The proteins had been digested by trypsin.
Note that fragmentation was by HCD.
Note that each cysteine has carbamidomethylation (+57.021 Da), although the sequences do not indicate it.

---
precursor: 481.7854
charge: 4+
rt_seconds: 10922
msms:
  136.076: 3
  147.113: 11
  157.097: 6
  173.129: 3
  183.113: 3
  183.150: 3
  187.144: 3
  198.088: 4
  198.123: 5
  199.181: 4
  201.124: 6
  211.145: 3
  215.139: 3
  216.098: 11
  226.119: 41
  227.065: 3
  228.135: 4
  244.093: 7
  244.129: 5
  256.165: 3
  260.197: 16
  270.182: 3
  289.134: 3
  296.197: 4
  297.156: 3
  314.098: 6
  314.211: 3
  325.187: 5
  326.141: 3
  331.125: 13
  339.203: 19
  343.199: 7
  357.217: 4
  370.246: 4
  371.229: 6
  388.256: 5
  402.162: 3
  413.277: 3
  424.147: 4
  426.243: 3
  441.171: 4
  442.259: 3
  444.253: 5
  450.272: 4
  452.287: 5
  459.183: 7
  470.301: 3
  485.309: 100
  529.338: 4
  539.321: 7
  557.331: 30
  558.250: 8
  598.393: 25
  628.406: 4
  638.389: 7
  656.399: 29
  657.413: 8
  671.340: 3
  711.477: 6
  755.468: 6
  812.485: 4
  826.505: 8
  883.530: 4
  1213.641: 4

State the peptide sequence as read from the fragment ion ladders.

The precursor ion (m/z 481.7854, charge 4+) has a neutral mass of 1923.112 Da.

y ladder as read from the C-terminus, with water plus a proton (19.018) as the base:
y1 147.113: +128.095 = K
y2 260.197: +113.084 = L/I
y3 388.256: +128.059 = Q
y4 485.309: +97.053 = P
y5 598.393: +113.084 = L/I
y6 711.477: +113.084 = L/I
y7 826.505: +115.028 = D
Intact peptide (MH+) less the final y ion: 1097.61 = an unassigned stretch

b series | from N-terminus | start H+ (1.007):
b2 244.129: +243.122 = a gap, perhaps D + K, or R + S
b3 343.199: +99.070 = V
b5 557.331: +214.132 = a gap, perhaps L/I + T
b6 656.399: +99.068 = V
b7 755.468: +99.069 = V
b8 812.485: +57.017 = G
b9 883.530: +71.045 = A
b(n) 1213.641: +330.111 = an unassigned stretch

Joining the ladders at b 883.530 and y 826.505: 215.09 = a gap, perhaps N + T, or Q + S

Sequence with mass gaps: <243.122>V<214.132>VVGA<215.09>DLLPQLK. L stands for leucine or isoleucine, which have the same mass.

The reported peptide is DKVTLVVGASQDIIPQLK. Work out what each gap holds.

DK weighs 243.122, for the gap of 243.122.
TL weighs 214.132, for the gap of 214.132.
SQ weighs 215.091, for the gap of 215.09.
Its calculated mass is 1923.104 Da, and the precursor gives 1923.112.

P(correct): 99%
Fragment matches: 147.113 [y1], 260.197 [y2], 388.256 [y3], 485.309 [y4], 598.393 [y5], 711.477 [y6], 826.505 [y7], 244.129 [b2], 343.199 [b3], 557.331 [b5], 656.399 [b6], 755.468 [b7], 812.485 [b8], 883.530 [b9], 1213.641 [b12], 370.246 [y3-H2O], 371.229 [y3-NH3], 226.119 [b2-H2O], 325.187 [b3-H2O], 539.321 [b5-H2O], 638.389 [b6-H2O], 529.338 [a5], 628.406 [a6], 157.097 [int(VG)], 173.129 [int(VT-CO)], 183.113 [int(VT-H2O)], 183.150 [int(IP-CO)], 187.144 [int(TL-CO)], 198.088 [int(SQ-H2O)], 201.124 [int(VT)], 211.145 [int(IP)], 215.139 [int(TL)], 216.098 [int(SQ)], 228.135 [int(VGA)], 244.093 [int(QD)], 256.165 [int(VVG)], 331.125 [int(SQD)], 339.203 [int(IPQ)], 402.162 [int(ASQD)], 413.277 [int(VTLV)], 452.287 [int(IIPQ)]